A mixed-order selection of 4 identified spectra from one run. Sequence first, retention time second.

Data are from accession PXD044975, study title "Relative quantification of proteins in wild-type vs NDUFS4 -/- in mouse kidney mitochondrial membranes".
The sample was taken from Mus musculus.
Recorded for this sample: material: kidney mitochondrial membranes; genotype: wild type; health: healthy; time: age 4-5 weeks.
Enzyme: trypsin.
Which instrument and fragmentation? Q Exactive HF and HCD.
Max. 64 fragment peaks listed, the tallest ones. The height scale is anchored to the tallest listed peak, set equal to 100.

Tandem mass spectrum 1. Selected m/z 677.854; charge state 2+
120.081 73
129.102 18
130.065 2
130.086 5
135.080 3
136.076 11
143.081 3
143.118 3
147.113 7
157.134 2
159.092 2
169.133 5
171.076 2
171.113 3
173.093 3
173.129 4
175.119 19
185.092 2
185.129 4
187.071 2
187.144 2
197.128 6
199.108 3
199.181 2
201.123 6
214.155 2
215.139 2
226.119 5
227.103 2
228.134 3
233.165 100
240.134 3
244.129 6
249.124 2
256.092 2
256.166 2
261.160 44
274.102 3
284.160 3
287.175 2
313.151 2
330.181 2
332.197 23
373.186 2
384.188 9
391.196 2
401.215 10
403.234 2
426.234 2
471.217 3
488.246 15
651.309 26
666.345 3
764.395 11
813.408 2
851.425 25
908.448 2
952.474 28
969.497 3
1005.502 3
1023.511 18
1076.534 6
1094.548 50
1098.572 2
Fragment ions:
  175.119 y1
  401.215 y3
  488.246 y4
  651.309 y5
  764.395 y6
  851.425 y7
  952.474 y8
  1023.511 y9
  1094.548 y10
  261.160 b2
  332.197 b3
  403.234 b4
  384.188 y3-NH3
  471.217 y4-NH3
  1005.502 y9-H2O
  1076.534 y10-H2O
  233.165 a2
  143.081 internal AA
  157.134 internal IA-CO
  173.093 internal AT
  173.129 internal SL-CO
  185.092 internal SP
  185.129 internal IA
  199.108 internal PE-CO
  201.123 internal SL
  226.119 internal AAT-H2O
  227.103 internal PE
  244.129 internal AAT
  256.166 internal IAA
  120.081 Imm-F
  136.076 Imm-Y
Best candidate: FIAATSLYSPER
Est. probability: 0.99
Alternative assignments: none
RT: 38.3 min

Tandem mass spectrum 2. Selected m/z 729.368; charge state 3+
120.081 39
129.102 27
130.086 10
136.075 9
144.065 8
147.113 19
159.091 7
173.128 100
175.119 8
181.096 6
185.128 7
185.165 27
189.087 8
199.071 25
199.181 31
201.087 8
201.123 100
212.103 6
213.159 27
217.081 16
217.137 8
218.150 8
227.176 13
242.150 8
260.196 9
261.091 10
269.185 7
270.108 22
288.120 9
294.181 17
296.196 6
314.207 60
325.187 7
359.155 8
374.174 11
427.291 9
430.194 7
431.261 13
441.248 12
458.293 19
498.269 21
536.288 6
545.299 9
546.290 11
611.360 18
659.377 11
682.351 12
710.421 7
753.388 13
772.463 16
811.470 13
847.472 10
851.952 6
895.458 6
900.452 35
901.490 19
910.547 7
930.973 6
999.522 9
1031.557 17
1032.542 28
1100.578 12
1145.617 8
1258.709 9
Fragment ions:
  147.113 y1
  294.181 y2
  441.248 y3
  498.269 y4
  611.360 y5
  710.421 y6
  811.470 y7
  910.547 y8
  217.081 b2
  288.120 b3
  359.155 b4
  430.194 b5
  129.102 y1-H2O
  130.086 y1-NH3
  199.071 b2-H2O
  270.108 b3-H2O
  189.087 a2
  296.196 internal TVI-H2O
  314.207 internal TVI
  120.081 Imm-F
Best candidate: DTAAAESLVDSSEVTVIGFFK
Est. probability: 0.99
Alternative assignments: none
RT: 70.5 min

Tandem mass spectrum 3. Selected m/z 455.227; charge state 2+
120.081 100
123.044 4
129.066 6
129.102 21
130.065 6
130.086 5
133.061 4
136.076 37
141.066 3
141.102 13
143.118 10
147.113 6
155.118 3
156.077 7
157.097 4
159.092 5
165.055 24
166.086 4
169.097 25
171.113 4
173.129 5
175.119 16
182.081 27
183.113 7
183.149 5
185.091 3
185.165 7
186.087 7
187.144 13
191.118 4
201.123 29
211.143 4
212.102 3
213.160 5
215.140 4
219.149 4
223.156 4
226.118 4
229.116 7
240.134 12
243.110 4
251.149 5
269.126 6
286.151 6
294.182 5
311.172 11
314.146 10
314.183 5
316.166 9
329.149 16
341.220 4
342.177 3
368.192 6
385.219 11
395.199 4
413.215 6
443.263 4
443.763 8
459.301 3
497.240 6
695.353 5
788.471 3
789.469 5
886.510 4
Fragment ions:
  182.081 y1
  329.149 y2
  497.240 y4
  129.066 b2
  186.087 b3
  314.146 b5
  413.215 b6
  286.151 a5
  385.219 a6
  243.110 internal GGAG
  316.166 internal PAF
  120.081 Imm-F
  136.076 Imm-Y
Best candidate: AGGAGVPAFY
Est. probability: 0.99
Alternative assignments: none
RT: 41.8 min

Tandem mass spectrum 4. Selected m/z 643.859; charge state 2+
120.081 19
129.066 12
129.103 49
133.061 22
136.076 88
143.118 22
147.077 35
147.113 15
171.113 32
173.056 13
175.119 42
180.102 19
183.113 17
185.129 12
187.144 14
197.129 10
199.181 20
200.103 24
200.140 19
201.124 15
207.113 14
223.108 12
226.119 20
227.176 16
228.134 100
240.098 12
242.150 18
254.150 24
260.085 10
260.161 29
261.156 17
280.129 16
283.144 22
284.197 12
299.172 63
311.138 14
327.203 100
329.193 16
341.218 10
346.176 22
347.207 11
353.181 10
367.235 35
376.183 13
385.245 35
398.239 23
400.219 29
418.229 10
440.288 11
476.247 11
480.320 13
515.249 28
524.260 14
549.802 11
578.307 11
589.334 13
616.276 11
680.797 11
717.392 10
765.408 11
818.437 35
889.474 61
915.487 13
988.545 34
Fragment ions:
  175.119 y1
  347.207 y3
  476.247 y4
  589.334 y5
  717.392 y6
  818.437 y7
  889.474 y8
  988.545 y9
  171.113 b2
  299.172 b3
  398.239 b4
  329.193 y3-H2O
  549.802 y10-H2O^2
  143.118 a2
  400.219 internal QVAT
Best candidate: VAQVATQLEATR
Est. probability: 0.99
Alternative assignments: none
RT: 26.9 min